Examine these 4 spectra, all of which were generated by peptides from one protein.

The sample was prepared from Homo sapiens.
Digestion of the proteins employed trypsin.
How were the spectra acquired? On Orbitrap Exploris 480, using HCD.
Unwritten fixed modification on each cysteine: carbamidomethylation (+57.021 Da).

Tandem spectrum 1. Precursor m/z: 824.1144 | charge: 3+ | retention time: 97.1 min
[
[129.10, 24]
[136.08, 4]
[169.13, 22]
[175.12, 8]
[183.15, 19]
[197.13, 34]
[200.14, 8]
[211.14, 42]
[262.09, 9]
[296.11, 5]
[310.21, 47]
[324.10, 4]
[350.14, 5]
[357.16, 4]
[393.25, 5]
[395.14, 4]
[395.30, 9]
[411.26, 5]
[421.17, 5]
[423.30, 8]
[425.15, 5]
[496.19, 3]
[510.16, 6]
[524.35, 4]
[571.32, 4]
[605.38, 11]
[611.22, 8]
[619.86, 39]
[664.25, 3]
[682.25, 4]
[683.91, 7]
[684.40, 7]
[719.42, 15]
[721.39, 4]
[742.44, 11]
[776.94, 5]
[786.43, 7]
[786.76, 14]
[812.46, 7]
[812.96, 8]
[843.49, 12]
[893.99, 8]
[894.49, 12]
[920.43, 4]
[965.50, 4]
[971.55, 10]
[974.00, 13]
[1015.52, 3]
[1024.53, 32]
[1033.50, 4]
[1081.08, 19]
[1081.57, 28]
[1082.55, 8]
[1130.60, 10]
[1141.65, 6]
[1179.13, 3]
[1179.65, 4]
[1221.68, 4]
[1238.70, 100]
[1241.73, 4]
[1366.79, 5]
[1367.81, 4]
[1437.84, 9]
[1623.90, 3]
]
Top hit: LPVITCYADAKPGLQTHGFIIR, 0.99
Ion assignments:
[
[129.10, 24] <unknown>
[136.08, 4] <immonium Y>
[169.13, 22] <PV-CO internal>
[175.12, 8] <y1>
[183.15, 19] <a2>
[197.13, 34] <PV internal>
[200.14, 8] <AK internal>
[211.14, 42] <b2>
[262.09, 9] <TC internal>
[296.11, 5] <CY-CO internal>
[310.21, 47] <b3>
[324.10, 4] <CY internal>
[350.14, 5] <YAD internal>
[357.16, 4] <unknown>
[393.25, 5] <unknown>
[395.14, 4] <CYA internal>
[395.30, 9] <a4>
[411.26, 5] <PVIT internal>
[421.17, 5] <YADA internal>
[423.30, 8] <b4>
[425.15, 5] <TCY internal>
[496.19, 3] <TCYA internal>
[510.16, 6] <CYAD internal>
[524.35, 4] <b5>
[571.32, 4] <unknown>
[605.38, 11] <y5>
[611.22, 8] <unknown>
[619.86, 39] <y11²⁺>
[664.25, 3] <unknown>
[682.25, 4] <unknown>
[683.91, 7] <y12²⁺>
[684.40, 7] <y12²⁺+i>
[719.42, 15] <y13²⁺>
[721.39, 4] <unknown>
[742.44, 11] <y6>
[776.94, 5] <y14²⁺>
[786.43, 7] <unknown>
[786.76, 14] <unknown>
[812.46, 7] <y15²⁺>
[812.96, 8] <y15²⁺+i>
[843.49, 12] <y7>
[893.99, 8] <y16²⁺>
[894.49, 12] <y16²⁺+i>
[920.43, 4] <unknown>
[965.50, 4] <y17-NH3²⁺>
[971.55, 10] <y8>
[974.00, 13] <y17²⁺>
[1015.52, 3] <y18-H2O²⁺>
[1024.53, 32] <y18²⁺>
[1033.50, 4] <b9>
[1081.08, 19] <y19²⁺>
[1081.57, 28] <y19²⁺+i>
[1082.55, 8] <unknown>
[1130.60, 10] <y20²⁺>
[1141.65, 6] <y10>
[1179.13, 3] <y21²⁺>
[1179.65, 4] <unknown>
[1221.68, 4] <y11-NH3>
[1238.70, 100] <y11>
[1241.73, 4] <unknown>
[1366.79, 5] <y12>
[1367.81, 4] <unknown>
[1437.84, 9] <y13>
[1623.90, 3] <y15>
]

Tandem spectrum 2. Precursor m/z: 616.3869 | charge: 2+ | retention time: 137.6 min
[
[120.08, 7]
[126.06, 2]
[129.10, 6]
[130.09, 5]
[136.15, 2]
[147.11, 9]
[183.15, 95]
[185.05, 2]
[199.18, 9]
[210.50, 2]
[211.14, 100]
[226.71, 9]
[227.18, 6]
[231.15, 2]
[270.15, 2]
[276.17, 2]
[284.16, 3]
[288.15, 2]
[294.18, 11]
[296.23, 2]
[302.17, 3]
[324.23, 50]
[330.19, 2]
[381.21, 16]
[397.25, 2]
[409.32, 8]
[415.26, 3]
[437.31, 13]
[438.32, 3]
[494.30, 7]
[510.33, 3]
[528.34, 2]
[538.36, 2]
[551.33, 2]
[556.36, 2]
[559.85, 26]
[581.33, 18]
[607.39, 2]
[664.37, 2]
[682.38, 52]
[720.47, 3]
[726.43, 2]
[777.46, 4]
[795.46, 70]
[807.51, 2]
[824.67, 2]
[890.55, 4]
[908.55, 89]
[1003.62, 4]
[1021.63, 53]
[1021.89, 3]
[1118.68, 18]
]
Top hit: IPLLLTSLSFK, 0.99
Ion assignments:
[
[120.08, 7] <immonium F>
[126.06, 2] <unknown>
[129.10, 6] <y1-H2O>
[130.09, 5] <y1-NH3>
[136.15, 2] <unknown>
[147.11, 9] <y1>
[183.15, 95] <a2>
[185.05, 2] <unknown>
[199.18, 9] <LL-CO internal>
[210.50, 2] <unknown>
[211.14, 100] <b2>
[226.71, 9] <unknown>
[227.18, 6] <LL internal>
[231.15, 2] <unknown>
[270.15, 2] <unknown>
[276.17, 2] <y2-H2O>
[284.16, 3] <LTS-H2O internal>
[288.15, 2] <SLS internal>
[294.18, 11] <y2>
[296.23, 2] <a3>
[302.17, 3] <LTS internal>
[324.23, 50] <b3>
[330.19, 2] <unknown>
[381.21, 16] <y3>
[397.25, 2] <unknown>
[409.32, 8] <a4>
[415.26, 3] <LLTS internal>
[437.31, 13] <b4>
[438.32, 3] <unknown>
[494.30, 7] <y4>
[510.33, 3] <unknown>
[528.34, 2] <unknown>
[538.36, 2] <PLLLT internal>
[551.33, 2] <y10-NH3²⁺>
[556.36, 2] <unknown>
[559.85, 26] <y10²⁺>
[581.33, 18] <y5>
[607.39, 2] <prec-H2O²⁺>
[664.37, 2] <y6-H2O>
[682.38, 52] <y6>
[720.47, 3] <b7-H2O>
[726.43, 2] <unknown>
[777.46, 4] <unknown>
[795.46, 70] <y7>
[807.51, 2] <unknown>
[824.67, 2] <unknown>
[890.55, 4] <y8-H2O>
[908.55, 89] <y8>
[1003.62, 4] <y9-H2O>
[1021.63, 53] <y9>
[1021.89, 3] <unknown>
[1118.68, 18] <y10>
]

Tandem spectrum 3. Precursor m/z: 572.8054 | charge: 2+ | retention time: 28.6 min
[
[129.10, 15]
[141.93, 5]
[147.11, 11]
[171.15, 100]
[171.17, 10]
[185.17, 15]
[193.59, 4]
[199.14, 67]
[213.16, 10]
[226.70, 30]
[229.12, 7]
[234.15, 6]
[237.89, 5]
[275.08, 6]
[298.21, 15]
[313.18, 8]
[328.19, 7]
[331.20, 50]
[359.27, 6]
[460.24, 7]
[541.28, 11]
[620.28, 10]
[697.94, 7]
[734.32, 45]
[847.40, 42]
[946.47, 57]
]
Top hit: VVVLNCEPSK, 0.99
Ion assignments:
[
[129.10, 15] <y1-H2O>
[141.93, 5] <unknown>
[147.11, 11] <y1>
[171.15, 100] <a2>
[171.17, 10] <unknown>
[185.17, 15] <VL-CO internal>
[193.59, 4] <unknown>
[199.14, 67] <b2>
[213.16, 10] <VL internal>
[226.70, 30] <unknown>
[229.12, 7] <unknown>
[234.15, 6] <y2>
[237.89, 5] <unknown>
[275.08, 6] <unknown>
[298.21, 15] <b3>
[313.18, 8] <y3-H2O>
[328.19, 7] <unknown>
[331.20, 50] <y3>
[359.27, 6] <unknown>
[460.24, 7] <y4>
[541.28, 11] <unknown>
[620.28, 10] <y5>
[697.94, 7] <unknown>
[734.32, 45] <y6>
[847.40, 42] <y7>
[946.47, 57] <y8>
]

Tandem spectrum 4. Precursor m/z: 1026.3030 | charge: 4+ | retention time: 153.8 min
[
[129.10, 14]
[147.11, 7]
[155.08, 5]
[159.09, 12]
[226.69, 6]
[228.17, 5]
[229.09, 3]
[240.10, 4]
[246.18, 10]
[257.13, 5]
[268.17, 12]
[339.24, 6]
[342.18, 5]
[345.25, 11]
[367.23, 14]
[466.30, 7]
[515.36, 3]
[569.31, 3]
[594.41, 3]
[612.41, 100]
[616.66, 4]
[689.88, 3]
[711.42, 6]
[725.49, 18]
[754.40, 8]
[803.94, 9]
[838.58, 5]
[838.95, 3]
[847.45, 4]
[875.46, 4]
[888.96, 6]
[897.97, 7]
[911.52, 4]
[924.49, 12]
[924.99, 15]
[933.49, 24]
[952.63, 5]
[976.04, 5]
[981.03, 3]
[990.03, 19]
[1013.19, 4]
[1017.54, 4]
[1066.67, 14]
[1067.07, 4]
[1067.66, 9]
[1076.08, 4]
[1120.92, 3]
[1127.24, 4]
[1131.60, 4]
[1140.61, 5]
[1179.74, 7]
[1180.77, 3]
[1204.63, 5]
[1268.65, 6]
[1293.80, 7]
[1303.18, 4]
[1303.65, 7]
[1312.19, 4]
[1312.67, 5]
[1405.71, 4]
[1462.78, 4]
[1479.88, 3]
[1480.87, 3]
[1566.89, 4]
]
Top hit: VKGNGGVVSLSVGHSEVSTAIATEQQSWNLNNLLPGLVVK, 0.99
Ion assignments:
[
[129.10, 14] <y1-H2O>
[147.11, 7] <y1>
[155.08, 5] <PG internal>
[159.09, 12] <immonium W>
[226.69, 6] <unknown>
[228.17, 5] <b2>
[229.09, 3] <NN internal>
[240.10, 4] <unknown>
[246.18, 10] <y2>
[257.13, 5] <QQ internal>
[268.17, 12] <b3-NH3>
[339.24, 6] <unknown>
[342.18, 5] <NLN internal>
[345.25, 11] <y3>
[367.23, 14] <PGLV internal>
[466.30, 7] <PGLVV internal>
[515.36, 3] <y5>
[569.31, 3] <b13-NH3²⁺>
[594.41, 3] <unknown>
[612.41, 100] <y6>
[616.66, 4] <unknown>
[689.88, 3] <b15²⁺>
[711.42, 6] <b8>
[725.49, 18] <y7>
[754.40, 8] <b16²⁺>
[803.94, 9] <b17²⁺>
[838.58, 5] <y8>
[838.95, 3] <b18-NH3²⁺>
[847.45, 4] <b18²⁺>
[875.46, 4] <unknown>
[888.96, 6] <b19-H2O²⁺>
[897.97, 7] <b19²⁺>
[911.52, 4] <b10>
[924.49, 12] <b20-H2O²⁺>
[924.99, 15] <b20-NH3²⁺>
[933.49, 24] <b20²⁺>
[952.63, 5] <y9>
[976.04, 5] <unknown>
[981.03, 3] <b21-H2O²⁺>
[990.03, 19] <b21²⁺>
[1013.19, 4] <unknown>
[1017.54, 4] <unknown>
[1066.67, 14] <y10>
[1067.07, 4] <b23-H2O²⁺>
[1067.66, 9] <unknown>
[1076.08, 4] <b23²⁺>
[1120.92, 3] <unknown>
[1127.24, 4] <unknown>
[1131.60, 4] <b24-H2O²⁺>
[1140.61, 5] <b24²⁺>
[1179.74, 7] <y11>
[1180.77, 3] <unknown>
[1204.63, 5] <b25²⁺>
[1268.65, 6] <b26²⁺>
[1293.80, 7] <y12>
[1303.18, 4] <b27-H2O²⁺>
[1303.65, 7] <b27-NH3²⁺>
[1312.19, 4] <b27²⁺>
[1312.67, 5] <unknown>
[1405.71, 4] <unknown>
[1462.78, 4] <unknown>
[1479.88, 3] <y13>
[1480.87, 3] <unknown>
[1566.89, 4] <y14>
]

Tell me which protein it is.
Protein RRP5 homolog (PDCD11, Q14690).